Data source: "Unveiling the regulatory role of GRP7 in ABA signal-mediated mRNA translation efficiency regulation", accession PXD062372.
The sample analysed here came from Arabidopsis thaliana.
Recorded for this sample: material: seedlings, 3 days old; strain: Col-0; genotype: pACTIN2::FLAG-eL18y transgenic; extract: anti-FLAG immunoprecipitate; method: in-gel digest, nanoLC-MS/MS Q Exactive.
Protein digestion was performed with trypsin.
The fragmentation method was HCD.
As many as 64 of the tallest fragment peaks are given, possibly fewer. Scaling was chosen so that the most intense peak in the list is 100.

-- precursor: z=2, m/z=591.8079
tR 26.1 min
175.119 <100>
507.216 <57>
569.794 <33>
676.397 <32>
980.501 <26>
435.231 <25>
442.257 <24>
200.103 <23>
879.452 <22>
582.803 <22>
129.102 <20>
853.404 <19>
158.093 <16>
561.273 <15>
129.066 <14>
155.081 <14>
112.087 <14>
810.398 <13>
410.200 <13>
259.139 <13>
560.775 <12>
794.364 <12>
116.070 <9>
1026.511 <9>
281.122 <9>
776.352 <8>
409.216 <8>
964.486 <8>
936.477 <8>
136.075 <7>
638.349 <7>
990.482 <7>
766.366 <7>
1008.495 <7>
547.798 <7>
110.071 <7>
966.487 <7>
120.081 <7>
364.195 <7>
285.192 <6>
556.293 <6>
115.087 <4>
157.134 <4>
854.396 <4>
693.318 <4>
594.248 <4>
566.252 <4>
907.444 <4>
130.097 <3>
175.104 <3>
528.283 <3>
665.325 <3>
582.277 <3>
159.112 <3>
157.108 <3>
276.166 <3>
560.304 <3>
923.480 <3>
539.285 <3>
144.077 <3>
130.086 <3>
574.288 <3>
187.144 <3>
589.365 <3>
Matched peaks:
| m/z | ion |
|---|---|
| 175.119 | y1+ +R |
| 276.166 | y2+ +T |
| 589.365 | y5+ +VTI |
| 676.397 | y6+ +S |
| 556.293 | y11++ |
| 129.066 | b2+ +AG |
| 200.103 | b3+ +A |
| 507.216 | b6+ +LGD[Cation:Na] |
| 594.248 | b7+ +S |
| 693.318 | b8+ +V |
| 794.364 | b9+ +T |
| 907.444 | b10+ +I |
| 1008.495 | b11+ +T |
| 157.108 | y1-H2O+ |
| 158.093 | y1-NH3+ |
| 259.139 | y2-NH3+ |
| 853.404 | y8-NH3+ |
| 966.487 | y9-NH3+ |
| 776.352 | b9-H2O+ |
| 990.482 | b11-H2O+ |
| 566.252 | a7+ |
| 665.325 | a8+ |
| 766.366 | a9+ |
| 879.452 | a10+ |
| 980.501 | a11+ |
| 582.803 | precursor-H2O++ |
| 112.087 | Imm-R-NH3 |
What it could be:
1. AGALGDSVTITR with a sodium ion in place of a proton (+21.982 Da) (unlocalised), probability 0.90
Precursor neutral mass: 1181.601 Da